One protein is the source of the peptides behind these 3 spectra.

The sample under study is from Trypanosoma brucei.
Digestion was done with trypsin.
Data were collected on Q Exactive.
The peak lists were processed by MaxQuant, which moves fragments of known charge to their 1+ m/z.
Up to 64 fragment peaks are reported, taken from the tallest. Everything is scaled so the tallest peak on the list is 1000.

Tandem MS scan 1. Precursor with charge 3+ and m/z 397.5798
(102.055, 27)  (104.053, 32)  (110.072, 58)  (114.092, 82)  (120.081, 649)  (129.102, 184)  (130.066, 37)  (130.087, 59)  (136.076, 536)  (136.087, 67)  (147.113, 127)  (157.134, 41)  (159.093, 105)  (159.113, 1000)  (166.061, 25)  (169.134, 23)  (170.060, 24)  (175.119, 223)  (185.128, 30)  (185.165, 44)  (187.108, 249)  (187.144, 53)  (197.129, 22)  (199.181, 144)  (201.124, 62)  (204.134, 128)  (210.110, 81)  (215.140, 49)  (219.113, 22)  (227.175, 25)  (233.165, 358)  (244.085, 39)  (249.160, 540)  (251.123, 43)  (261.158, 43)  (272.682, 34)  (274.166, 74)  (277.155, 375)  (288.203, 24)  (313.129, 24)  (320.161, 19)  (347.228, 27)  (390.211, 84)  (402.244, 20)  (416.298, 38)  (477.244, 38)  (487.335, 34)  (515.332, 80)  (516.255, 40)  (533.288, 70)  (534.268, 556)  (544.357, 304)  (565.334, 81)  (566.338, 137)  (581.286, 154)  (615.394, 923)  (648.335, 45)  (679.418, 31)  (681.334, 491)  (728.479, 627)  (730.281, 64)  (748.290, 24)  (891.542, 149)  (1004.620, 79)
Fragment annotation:
136.076: imm. Y
157.134: internal IA-CO
159.113: a2
175.119: y1
185.128: internal IA
187.108: b2
249.160: internal LY-CO
272.682: y5++
277.155: internal LY
416.298: y3
487.335: y4
544.357: y5
615.394: y6
728.479: y7
891.542: y8
1004.620: y9
Proposed sequence: SVLYIAGALKR [99%]

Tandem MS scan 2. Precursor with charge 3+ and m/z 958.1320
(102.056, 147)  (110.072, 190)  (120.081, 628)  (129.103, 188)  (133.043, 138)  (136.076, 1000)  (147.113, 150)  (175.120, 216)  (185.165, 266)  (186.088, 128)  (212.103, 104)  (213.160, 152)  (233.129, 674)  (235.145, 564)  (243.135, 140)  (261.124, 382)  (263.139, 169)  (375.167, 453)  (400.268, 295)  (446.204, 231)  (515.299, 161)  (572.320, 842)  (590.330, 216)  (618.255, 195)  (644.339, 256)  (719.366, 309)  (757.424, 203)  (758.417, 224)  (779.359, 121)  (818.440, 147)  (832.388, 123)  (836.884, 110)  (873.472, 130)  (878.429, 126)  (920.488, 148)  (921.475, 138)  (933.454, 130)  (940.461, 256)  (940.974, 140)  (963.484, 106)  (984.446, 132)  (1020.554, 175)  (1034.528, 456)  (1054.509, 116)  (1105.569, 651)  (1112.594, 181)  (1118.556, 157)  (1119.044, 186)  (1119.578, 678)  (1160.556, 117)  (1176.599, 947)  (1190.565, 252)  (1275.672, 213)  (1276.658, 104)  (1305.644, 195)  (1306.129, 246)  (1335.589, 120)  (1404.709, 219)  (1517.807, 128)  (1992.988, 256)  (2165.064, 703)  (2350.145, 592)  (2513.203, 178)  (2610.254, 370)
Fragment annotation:
102.056: imm. E
129.103: y1-H2O
133.043: imm. C(cam)
136.076: imm. Y
147.113: y1
186.088: internal NA
233.129: internal YP-CO
235.145: a2
243.135: internal LE
261.124: internal YP
263.139: b2
375.167: internal PYN
400.268: y3
446.204: internal PYNA
515.299: y4
618.255: internal PYNAGD
644.339: y5
757.424: y6
920.488: y7
940.461: y16++
1034.528: y8
1105.569: y9
1118.556: y20++
1176.599: y10
1275.672: y11
1305.644: y23++
1306.129: b23-H2O++
1404.709: y12
1517.807: y13
1992.988: y17
2165.064: y19
2350.145: y21
2513.203: y22
2610.254: y23
Proposed sequence: VYPYNAGDLTTC(cam)LEVAANYIEDRPK [99%]

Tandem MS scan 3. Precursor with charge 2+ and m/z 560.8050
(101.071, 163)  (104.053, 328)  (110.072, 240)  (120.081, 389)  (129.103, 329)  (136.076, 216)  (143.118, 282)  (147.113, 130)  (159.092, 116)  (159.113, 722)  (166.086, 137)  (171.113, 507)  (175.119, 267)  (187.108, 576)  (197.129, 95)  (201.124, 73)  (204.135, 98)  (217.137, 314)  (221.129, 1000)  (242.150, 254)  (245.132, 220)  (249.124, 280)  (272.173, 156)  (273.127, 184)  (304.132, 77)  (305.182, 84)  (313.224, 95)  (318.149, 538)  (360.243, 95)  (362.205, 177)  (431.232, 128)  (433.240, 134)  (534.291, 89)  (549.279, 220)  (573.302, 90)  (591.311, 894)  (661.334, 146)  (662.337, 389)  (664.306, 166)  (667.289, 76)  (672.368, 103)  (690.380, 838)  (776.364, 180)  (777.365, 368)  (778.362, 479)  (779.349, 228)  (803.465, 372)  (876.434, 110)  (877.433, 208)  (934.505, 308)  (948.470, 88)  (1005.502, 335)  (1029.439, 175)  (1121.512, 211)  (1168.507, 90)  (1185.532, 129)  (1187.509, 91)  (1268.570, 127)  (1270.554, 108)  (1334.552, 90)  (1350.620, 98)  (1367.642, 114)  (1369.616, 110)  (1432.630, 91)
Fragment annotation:
104.053: imm. M
129.103: y1-H2O
147.113: y1
159.113: a2
187.108: b2
204.135: y2
305.182: y3
318.149: b3
362.205: y4
431.232: b4
433.240: y5
534.291: y6
573.302: y7-H2O
591.311: y7
672.368: y8-H2O
690.380: y8
803.465: y9
934.505: y10
Proposed sequence: SVMLVGTAGTGK [99%]

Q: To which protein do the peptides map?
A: Dynein heavy chain, putative (Tb11.02.0760, Q386I6).